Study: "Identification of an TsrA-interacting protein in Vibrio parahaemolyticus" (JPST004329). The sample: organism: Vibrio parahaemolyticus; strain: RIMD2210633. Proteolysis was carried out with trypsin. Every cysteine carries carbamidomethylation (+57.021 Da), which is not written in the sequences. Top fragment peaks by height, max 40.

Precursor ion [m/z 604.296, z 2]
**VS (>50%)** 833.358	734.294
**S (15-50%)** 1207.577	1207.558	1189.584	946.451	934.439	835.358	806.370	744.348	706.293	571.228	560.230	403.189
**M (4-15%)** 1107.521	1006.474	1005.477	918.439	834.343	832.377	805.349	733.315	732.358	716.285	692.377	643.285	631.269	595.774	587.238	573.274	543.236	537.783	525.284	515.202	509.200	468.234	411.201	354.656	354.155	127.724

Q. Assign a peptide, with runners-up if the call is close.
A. TTAHCYVLKD 99%

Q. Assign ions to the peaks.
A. 934.44 y7; 1005.48 y8; 411.20 b4; 571.23 b5; 734.29 b6; 833.36 b7; 946.45 b8; 537.78 b9++; 716.29 b6-H2O; 543.24 a5; 595.77 p-NH3++; 1207.58 p; 560.23 internal HCYV; 1006.47 y8 M+1

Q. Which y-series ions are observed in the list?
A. y7 and y8.

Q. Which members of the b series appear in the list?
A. b4, b5, b6, b7, b8 and b9.

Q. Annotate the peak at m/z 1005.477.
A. m/z 1005.477 corresponds to y8, i.e. the last 8 residues (AHCYVLKD), charge 1+.

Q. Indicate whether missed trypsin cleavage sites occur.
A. The chain stayed uncut after K9, which makes 1.